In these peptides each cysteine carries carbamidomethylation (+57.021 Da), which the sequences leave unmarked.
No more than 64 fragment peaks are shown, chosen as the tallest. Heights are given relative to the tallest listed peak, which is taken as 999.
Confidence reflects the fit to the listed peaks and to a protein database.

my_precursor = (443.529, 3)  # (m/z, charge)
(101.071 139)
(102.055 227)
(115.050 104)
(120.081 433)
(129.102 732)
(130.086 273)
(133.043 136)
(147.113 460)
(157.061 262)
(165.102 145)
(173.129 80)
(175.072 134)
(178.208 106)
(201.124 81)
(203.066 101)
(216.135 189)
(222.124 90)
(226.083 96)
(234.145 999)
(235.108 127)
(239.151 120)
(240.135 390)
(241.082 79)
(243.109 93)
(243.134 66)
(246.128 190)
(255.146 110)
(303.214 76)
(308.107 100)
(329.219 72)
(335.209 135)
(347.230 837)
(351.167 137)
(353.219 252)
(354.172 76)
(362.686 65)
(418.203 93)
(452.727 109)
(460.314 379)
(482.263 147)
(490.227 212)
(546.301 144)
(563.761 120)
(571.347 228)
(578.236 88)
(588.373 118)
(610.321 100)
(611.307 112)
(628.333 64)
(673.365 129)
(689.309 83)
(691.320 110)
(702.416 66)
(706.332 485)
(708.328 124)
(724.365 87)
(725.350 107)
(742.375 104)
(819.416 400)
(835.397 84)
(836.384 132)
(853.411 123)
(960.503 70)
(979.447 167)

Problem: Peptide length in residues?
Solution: Length: 10 residues.

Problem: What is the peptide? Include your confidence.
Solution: SDFCLCNERK
Confidence: high, 99%
Alternatives: none found

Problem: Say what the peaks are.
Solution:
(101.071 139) unassigned
(102.055 227) immonium E
(115.050 104) unassigned
(120.081 433) immonium F
(129.102 732) y1-H2O
(130.086 273) y1-NH3
(133.043 136) immonium C(cam)
(147.113 460) y1
(157.061 262) unassigned
(165.102 145) unassigned
(173.129 80) unassigned
(175.072 134) a2
(178.208 106) unassigned
(201.124 81) unassigned
(203.066 101) b2
(216.135 189) unassigned
(222.124 90) unassigned
(226.083 96) unassigned
(234.145 999) unassigned
(235.108 127) unassigned
(239.151 120) unassigned
(240.135 390) unassigned
(241.082 79) unassigned
(243.109 93) unassigned
(243.134 66) unassigned
(246.128 190) unassigned
(255.146 110) unassigned
(303.214 76) y2
(308.107 100) unassigned
(329.219 72) unassigned
(335.209 135) unassigned
(347.230 837) unassigned
(351.167 137) unassigned
(353.219 252) unassigned
(354.172 76) unassigned
(362.686 65) unassigned
(418.203 93) unassigned
(452.727 109) unassigned
(460.314 379) unassigned
(482.263 147) unassigned
(490.227 212) y7²⁺
(546.301 144) y4
(563.761 120) y8²⁺
(571.347 228) unassigned
(578.236 88) unassigned
(588.373 118) unassigned
(610.321 100) unassigned
(611.307 112) unassigned
(628.333 64) unassigned
(673.365 129) unassigned
(689.309 83) y5-NH3
(691.320 110) unassigned
(702.416 66) unassigned
(706.332 485) y5
(708.328 124) unassigned
(724.365 87) unassigned
(725.350 107) unassigned
(742.375 104) unassigned
(819.416 400) y6
(835.397 84) unassigned
(836.384 132) unassigned
(853.411 123) unassigned
(960.503 70) unassigned
(979.447 167) y7

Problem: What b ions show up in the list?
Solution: b2.

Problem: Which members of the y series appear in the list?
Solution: y1, y2, y4, y5, y6, y7 and y8.

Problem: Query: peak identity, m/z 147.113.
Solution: Ion y1 is the peak at m/z 147.113: the last residue (K), charge 1+.